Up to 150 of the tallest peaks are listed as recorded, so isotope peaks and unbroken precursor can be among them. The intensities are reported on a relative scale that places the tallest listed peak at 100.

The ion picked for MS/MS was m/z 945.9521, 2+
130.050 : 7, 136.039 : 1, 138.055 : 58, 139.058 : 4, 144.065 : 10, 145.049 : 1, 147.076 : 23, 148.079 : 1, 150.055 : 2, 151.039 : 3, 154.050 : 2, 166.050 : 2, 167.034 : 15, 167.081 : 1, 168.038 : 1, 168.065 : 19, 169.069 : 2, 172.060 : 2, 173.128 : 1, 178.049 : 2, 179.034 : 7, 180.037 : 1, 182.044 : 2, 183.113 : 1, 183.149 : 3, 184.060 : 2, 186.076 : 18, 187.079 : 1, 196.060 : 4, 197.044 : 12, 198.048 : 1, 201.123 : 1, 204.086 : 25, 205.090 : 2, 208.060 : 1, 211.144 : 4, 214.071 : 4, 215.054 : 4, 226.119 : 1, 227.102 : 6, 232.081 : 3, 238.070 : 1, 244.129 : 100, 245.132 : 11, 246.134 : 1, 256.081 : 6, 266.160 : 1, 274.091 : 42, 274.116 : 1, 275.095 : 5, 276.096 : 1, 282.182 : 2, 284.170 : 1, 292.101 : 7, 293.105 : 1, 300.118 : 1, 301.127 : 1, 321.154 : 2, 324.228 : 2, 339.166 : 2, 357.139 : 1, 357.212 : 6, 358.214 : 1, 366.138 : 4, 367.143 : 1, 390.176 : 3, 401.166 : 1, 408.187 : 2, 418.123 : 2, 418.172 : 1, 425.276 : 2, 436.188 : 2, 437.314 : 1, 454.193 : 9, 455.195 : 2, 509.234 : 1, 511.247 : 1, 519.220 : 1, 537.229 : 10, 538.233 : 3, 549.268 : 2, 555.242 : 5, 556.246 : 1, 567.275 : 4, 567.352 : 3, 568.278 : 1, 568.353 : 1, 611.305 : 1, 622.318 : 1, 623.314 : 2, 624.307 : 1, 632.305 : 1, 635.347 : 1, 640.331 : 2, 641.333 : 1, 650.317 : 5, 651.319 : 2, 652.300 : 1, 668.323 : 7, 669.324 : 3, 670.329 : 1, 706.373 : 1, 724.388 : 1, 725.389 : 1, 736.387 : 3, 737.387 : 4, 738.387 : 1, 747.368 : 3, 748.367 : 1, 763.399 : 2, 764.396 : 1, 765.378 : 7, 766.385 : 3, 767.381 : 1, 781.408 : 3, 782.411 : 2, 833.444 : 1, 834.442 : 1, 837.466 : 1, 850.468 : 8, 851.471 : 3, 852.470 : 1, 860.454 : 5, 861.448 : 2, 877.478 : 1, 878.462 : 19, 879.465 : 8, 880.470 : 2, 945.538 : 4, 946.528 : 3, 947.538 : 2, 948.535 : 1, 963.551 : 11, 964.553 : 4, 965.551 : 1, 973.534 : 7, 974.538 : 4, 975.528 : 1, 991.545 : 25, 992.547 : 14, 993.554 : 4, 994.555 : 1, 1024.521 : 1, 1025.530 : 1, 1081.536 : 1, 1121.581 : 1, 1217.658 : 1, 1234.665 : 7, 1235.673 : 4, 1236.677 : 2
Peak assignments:
- y1, 147.076
- y2, 244.129
- y3, 357.212
- y5, 567.352
- y10, 1024.521
- b2, 211.144
- b6, 567.275
- b7, 668.323
- b8, 765.378
- b9, 878.462
- b10, 991.545
- y1-17, 130.050
- y2-18, 226.119
- y2-17, 227.102
- b6-18, 549.268
- b7-18, 650.317
- b8-18, 747.368
- b9-18, 860.454
- b10-18, 973.534
- a2, 183.149
- a7, 640.331
- a9, 850.468
- a10, 963.551
- HexNAc fragment oxonium, 138.055
- HexNAc fragment oxonium, 144.065
- HexNAc-2H2O oxonium, 168.065
- HexNAc-H2O oxonium, 186.076
- HexNAc oxonium, 204.086
- NeuAc-H2O oxonium, 274.091
- NeuAc oxonium, 292.101
- HexHexNAc oxonium, 366.138
- Y0, 1234.665
- internal PSD, 300.118
- internal PIL, 324.228
- internal PGPS, 339.166
- internal GPSD, 357.139
- internal PSDT, 401.166
- internal TPIL, 425.276
- internal PGPSD, 454.193
- internal PGPSDT, 555.242
- internal PSDTPI, 611.305
- HexNAc fragment oxonium isotope, 139.058
- y1 isotope, 148.079
- HexNAc-2H2O oxonium isotope, 169.069
- HexNAc-H2O oxonium isotope, 187.079
- HexNAc oxonium isotope, 205.090
- y2 isotope, 245.132
- y2 2nd isotope, 246.134
- NeuAc-H2O oxonium isotope, 275.095
- NeuAc-H2O oxonium 2nd isotope, 276.096
- NeuAc oxonium isotope, 293.105
- y3 isotope, 358.214
- HexHexNAc oxonium isotope, 367.143
- internal PGPSD isotope, 455.195
- internal PGPSDT isotope, 556.246
- b6 isotope, 568.278
- y5 isotope, 568.353
- a7 isotope, 641.333
- b7-18 isotope, 651.319
- b7 isotope, 669.324
- b7 2nd isotope, 670.329
- b8-18 isotope, 748.367
- b8 isotope, 766.385
- a9 isotope, 851.471
- a9 2nd isotope, 852.470
- b9 isotope, 879.465
- b9 2nd isotope, 880.470
- a10 isotope, 964.553
- a10 2nd isotope, 965.551
- b10-18 isotope, 974.538
- b10 isotope, 992.547
- b10 2nd isotope, 993.554
- b10 3rd isotope, 994.555
- y10 isotope, 1025.530
- Y0 isotope, 1235.673
- Y0 2nd isotope, 1236.677
First choice: LPGPSDTPILPQ + O-linked sugar of composition HexNAc1Hex1NeuAc1 (+656.228 Da) (site open)
Estimated confidence: 90%
Observed mass: 1889.890 Da

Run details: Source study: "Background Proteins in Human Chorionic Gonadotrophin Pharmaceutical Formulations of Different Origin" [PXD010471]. The sample derives from Homo sapiens. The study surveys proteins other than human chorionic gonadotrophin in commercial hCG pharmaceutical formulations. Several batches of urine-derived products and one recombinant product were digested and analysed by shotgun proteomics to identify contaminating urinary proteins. The digestion used trypsin. Spectra were recorded on Q Exactive using HCD fragmentation.